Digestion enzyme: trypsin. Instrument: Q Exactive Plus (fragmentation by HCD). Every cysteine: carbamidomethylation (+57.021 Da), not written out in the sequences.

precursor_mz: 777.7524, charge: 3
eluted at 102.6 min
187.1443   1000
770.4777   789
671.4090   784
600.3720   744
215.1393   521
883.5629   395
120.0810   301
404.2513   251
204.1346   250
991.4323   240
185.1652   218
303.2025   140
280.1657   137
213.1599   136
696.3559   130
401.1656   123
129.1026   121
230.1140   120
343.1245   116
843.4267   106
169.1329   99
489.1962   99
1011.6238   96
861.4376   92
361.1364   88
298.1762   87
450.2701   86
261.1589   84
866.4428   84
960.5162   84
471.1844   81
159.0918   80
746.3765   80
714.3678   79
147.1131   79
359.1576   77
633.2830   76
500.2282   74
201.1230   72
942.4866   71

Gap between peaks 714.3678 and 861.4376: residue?
A gap of 147.0698 fits phenylalanine (F), residue mass 147.0684.

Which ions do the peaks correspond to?
- 147.11: y1 +K
- 204.13: y2 +G
- 303.20: y3 +V
- 404.25: y4 +T
- 600.37: y6 +PV
- 671.41: y7 +A
- 770.48: y8 +V
- 883.56: y9 +L
- 1011.62: y10 +Q
- 215.14: b2 +TI
- 714.37: b7
- 861.44: b8 +F
- 129.10: y1-H2O
- 696.36: b7-H2O
- 843.43: b8-H2O
- 942.49: b9-H2O
- 187.14: a2
- 185.17: internal LV-CO
- 201.12: internal VT
- 213.16: internal LV
- 230.11: internal TQ
- 280.17: internal PVT-H2O
- 298.18: internal PVT
- 359.16: internal VGSD
- 361.14: internal GSDT
- 401.17: internal IGDD
- 120.08: imm. F

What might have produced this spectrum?
* TIIGDDVFVGSDTQLVAPVTVGK (prob. 99%)

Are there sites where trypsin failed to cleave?
None present.